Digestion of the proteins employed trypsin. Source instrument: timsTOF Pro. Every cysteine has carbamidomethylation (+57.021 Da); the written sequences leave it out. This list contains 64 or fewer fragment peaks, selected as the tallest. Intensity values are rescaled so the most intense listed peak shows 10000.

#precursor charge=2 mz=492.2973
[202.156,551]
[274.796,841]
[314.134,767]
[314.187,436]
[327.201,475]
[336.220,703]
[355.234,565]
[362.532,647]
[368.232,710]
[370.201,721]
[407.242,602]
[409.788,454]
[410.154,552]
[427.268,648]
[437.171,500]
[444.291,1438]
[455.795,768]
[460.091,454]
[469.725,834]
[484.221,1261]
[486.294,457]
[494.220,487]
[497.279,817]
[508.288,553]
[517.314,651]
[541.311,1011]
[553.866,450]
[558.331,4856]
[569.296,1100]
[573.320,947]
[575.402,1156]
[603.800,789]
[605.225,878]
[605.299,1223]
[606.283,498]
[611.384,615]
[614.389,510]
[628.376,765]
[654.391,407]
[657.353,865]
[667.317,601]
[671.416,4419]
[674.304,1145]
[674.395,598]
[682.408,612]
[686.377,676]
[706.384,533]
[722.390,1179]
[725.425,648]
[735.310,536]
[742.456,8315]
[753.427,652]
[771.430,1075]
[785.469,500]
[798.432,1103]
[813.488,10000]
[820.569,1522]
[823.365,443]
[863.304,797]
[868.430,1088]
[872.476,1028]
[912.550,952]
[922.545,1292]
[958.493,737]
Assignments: 444.291 (y4) | 558.331 (y5) | 671.416 (y6) | 742.456 (y7) | 813.488 (y8) | 407.242 (y8^2) | 912.550 (y9) | 427.268 (y4-NH3) | 541.311 (y5-NH3) | 654.391 (y6-NH3) | 725.425 (y7-NH3) | 355.234 (int VAAI)
Match: AVAAINGVIR
Estimated probability: 99%
Alternative assignments: -
Modifications: none; Molecular formula: C43H78N14O12; Precursor mass error: -12.5 ppm; Explained intensity: 46%; Bond coverage: 6 of 9; Precursor neutral mass: 982.580 Da